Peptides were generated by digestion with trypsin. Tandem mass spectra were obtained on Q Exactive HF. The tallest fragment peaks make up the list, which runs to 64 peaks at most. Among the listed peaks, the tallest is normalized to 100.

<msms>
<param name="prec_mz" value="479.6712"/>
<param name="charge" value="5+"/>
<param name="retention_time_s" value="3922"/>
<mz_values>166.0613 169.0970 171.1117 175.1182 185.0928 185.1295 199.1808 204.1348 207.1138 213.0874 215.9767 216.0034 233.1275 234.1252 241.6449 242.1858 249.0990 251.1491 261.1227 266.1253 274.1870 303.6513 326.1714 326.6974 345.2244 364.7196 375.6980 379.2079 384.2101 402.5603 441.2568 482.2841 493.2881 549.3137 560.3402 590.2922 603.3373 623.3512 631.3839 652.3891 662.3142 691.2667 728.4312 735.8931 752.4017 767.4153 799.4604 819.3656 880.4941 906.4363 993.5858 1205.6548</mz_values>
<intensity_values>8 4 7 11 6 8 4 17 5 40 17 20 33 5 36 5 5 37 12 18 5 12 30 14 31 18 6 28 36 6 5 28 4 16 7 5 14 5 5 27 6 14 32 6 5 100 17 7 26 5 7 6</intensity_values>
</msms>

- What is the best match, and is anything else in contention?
  GLIHQPNTSKLPDLIN[Deamidated]GIHAVR
Probability: 99%

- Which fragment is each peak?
  767.4153 is y7, 213.0874 is internal PD, 251.1491 is internal IH, 241.6449 is y4²⁺, 384.2101 is y7²⁺, 233.1275 is y4-NH3²⁺, 345.2244 is y3, 326.1714 is internal LPD, 482.2841 is y4, 379.2079 is internal IHQ, 652.3891 is y6, 880.4941 is y8, 266.1253 is internal HQ, 549.3137 is b5, 326.6974 is y6²⁺, 603.3373 is y11²⁺, 175.1182 is y1, 993.5858 is y9, 171.1117 is b2, 185.0928 is internal PD-CO, 402.5603 is y11³⁺, 1205.6548 is y11, 375.6980 is y7-NH3²⁺, 274.1870 is y2, 242.1858 is internal KL

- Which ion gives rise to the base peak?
  m/z 767.4153 = y7; the last 7 residues (NGIHAVR), charge 1+.

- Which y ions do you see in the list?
  y1, y2, y3, y4, y6, y7, y8, y9 and y11.

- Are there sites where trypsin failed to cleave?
  1, located after K10.

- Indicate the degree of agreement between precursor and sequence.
  Theoretical m/z = 479.6709, thus error = +0.7 ppm.